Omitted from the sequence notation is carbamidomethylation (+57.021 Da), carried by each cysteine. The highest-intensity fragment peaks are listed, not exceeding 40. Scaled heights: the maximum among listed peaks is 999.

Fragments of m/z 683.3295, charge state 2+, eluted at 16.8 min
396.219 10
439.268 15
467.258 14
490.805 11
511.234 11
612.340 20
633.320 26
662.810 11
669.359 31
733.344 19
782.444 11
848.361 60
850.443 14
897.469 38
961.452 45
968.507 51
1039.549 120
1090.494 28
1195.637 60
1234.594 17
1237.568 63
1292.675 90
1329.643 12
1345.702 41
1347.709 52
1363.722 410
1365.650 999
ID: KFELDSDVEQR
Certainty: fairly confident
Modified residues: none | Formula: C58H92N16O22 | Mass error: -9.3 ppm | Explained intensity: 54% | Bonds covered: 5 of 10 | Taxon: Periconia digitata | Observed mass: 1364.644 Da
Peak annotations: parent (1365.650) | y10 (1237.568) | y7 (848.361) | y8 (961.452) | y9 (1090.494) | b5 (633.320) | y6 (733.344)

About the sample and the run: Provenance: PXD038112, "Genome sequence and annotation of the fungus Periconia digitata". Biological source: Periconia digitata. Sample conditions: strain: Y3 (CNCM I-4278); material: mycelium. Proteins were proteolysed with trypsin. Instrument: timsTOF Pro.